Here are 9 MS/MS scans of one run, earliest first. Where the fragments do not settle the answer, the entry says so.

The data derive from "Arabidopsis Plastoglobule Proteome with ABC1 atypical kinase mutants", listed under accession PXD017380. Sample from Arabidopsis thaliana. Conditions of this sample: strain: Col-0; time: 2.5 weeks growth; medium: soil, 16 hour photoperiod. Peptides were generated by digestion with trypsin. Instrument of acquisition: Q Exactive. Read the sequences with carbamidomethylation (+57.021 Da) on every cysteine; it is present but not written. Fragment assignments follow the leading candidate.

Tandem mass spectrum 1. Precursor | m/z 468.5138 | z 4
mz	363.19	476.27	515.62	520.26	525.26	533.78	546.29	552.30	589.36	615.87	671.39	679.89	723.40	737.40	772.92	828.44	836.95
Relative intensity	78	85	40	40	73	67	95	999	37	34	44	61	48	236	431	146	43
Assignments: y3 363.19, y4 476.27, y5 589.36, y11^2 679.89, y12^2 737.40, y13^2 772.92, y14^2 836.95
Sequence: VVQADEENRKLILSEK (high, 90%)
Monoisotopic mass: 1870.0160 Da | Intensity explained: 38%

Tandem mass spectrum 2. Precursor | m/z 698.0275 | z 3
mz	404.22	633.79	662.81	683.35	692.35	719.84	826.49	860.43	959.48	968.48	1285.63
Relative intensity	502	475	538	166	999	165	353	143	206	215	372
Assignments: y6^2 404.22, y10^2 633.79, y17^2 968.48, b8 826.49, b12 1285.63, b17^2 959.48, prec-NH3^3 692.35
Sequence: RLASIGLDNTEDNRQAYR (low, 60%)

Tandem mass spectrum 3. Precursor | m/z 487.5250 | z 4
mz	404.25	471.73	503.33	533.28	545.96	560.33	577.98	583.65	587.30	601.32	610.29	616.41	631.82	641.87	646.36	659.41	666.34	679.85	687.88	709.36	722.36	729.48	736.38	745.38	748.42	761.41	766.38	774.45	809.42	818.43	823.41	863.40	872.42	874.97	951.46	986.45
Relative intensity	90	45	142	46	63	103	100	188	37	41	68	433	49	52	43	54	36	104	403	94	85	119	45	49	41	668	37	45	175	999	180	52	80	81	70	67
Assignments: y5 560.33, y6 659.41, y7 774.45, y13^2 687.88, y14^2 761.41, y15^2 818.43, y15^3 545.96, y16^2 874.97, y16^3 583.65, y15-H2O^2 809.42
Sequence: VVLNFSGRGDKDVQTAIK (high, 90%)
Monoisotopic mass: 1946.0585 Da | Intensity explained: 56%

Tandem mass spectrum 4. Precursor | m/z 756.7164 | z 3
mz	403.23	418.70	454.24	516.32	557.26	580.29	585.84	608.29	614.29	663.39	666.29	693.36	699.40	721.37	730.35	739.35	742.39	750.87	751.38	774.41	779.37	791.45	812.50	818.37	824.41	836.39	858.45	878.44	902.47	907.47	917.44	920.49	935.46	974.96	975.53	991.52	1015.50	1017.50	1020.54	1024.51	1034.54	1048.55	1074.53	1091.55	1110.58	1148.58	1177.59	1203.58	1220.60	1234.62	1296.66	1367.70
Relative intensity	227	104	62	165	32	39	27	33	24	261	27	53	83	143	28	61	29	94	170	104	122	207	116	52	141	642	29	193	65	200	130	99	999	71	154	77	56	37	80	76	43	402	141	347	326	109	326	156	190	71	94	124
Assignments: none made
Sequence: unknown

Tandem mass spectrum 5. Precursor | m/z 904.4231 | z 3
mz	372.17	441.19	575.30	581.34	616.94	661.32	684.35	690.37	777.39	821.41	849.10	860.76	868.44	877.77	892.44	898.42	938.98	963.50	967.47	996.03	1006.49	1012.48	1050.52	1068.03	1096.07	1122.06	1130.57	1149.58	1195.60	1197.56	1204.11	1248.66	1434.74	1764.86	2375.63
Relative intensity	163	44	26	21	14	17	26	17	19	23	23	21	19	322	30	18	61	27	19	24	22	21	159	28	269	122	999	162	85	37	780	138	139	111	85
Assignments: none made
Sequence: not identified

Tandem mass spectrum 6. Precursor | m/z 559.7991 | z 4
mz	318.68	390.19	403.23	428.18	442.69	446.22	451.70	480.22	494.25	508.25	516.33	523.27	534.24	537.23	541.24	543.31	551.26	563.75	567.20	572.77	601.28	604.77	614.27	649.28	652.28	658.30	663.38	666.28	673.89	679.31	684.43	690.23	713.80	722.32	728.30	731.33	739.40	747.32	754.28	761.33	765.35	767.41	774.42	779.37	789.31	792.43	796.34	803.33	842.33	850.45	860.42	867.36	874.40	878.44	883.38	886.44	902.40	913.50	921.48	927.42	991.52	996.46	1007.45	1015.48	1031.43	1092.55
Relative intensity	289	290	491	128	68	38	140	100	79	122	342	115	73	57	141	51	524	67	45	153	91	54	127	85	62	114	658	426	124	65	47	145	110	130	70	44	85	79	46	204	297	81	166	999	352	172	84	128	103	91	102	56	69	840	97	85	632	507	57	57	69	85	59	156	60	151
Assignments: none made
Sequence: unassigned

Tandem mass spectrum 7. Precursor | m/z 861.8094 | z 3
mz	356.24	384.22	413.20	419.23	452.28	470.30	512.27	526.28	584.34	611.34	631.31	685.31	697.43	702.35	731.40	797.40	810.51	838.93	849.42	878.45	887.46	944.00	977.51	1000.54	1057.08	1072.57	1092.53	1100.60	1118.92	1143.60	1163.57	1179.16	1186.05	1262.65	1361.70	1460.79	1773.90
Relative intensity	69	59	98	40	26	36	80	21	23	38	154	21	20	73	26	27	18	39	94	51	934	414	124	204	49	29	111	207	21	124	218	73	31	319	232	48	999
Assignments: y6 584.34, y7 697.43, y8 810.51, b17 1773.90, b17^2 887.46, b18^2 944.00, b19^2 1000.54, b17-H2O^2 878.45
Sequence: TPSRLKISEGGTSPQFSIIPTPAAK (low, 60%)

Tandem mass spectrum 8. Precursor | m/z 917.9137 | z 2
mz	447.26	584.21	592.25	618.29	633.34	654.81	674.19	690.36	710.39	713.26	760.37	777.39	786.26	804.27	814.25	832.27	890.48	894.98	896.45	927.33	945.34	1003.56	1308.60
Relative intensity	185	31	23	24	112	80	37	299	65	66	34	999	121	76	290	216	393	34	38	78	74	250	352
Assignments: none made
Sequence: no reliable match

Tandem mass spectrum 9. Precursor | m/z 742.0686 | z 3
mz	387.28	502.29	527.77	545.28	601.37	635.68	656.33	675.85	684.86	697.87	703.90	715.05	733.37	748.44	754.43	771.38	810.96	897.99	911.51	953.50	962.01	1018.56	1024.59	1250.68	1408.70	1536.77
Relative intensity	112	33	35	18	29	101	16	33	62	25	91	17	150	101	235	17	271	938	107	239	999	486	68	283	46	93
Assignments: none made
Sequence: not identified